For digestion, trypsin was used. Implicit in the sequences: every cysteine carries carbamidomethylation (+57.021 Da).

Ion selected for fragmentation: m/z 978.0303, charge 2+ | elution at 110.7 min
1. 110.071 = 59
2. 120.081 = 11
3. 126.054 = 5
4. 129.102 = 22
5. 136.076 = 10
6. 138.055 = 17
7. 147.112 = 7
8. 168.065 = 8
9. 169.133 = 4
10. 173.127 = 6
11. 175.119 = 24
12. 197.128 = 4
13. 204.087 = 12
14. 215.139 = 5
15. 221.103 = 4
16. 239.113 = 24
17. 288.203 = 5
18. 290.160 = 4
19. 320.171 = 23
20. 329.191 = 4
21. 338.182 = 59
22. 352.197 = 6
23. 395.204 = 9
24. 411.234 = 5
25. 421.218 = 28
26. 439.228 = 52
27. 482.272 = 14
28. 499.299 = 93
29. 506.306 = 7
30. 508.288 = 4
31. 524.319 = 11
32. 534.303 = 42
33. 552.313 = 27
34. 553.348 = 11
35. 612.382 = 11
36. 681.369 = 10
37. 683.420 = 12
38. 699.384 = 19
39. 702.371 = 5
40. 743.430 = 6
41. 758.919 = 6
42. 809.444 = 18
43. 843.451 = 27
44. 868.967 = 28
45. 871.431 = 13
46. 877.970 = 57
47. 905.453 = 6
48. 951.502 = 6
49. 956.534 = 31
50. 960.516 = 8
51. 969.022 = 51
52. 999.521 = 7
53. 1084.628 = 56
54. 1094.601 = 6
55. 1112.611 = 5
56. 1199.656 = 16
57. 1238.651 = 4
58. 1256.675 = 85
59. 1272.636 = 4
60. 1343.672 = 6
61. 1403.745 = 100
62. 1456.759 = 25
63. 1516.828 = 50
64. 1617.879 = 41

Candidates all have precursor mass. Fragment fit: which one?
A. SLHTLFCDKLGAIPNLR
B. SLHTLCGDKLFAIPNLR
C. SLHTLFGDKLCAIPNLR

Candidate C.

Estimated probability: 99%
Assignments: {"175.119": "y1", "288.203": "y2", "499.299": "y4", "612.382": "y5", "683.420": "y6", "843.451": "y7", "956.534": "y8", "1084.628": "y9", "1199.656": "y10", "1256.675": "y11", "1403.745": "y12", "702.371": "y12++", "1516.828": "y13", "758.919": "y13++", "1617.879": "y14", "809.444": "y14++", "877.970": "y15++", "338.182": "b3", "439.228": "b4", "552.313": "b5", "699.384": "b6", "871.431": "b8", "999.521": "b9", "1112.611": "b10", "1272.636": "b11", "1343.672": "b12", "1456.759": "b13", "482.272": "y4-NH3", "868.967": "y15-H2O++", "320.171": "b3-H2O", "421.218": "b4-H2O", "534.303": "b5-H2O", "681.369": "b6-H2O", "1094.601": "b10-H2O", "173.127": "a2", "411.234": "a4", "524.319": "a5", "969.022": "precursor-H2O++", "197.128": "int. TL-H2O", "215.139": "int. TL", "221.103": "int. HT-H2O", "239.113": "int. HT", "352.197": "int. LHT", "110.071": "imm H", "120.081": "imm F"}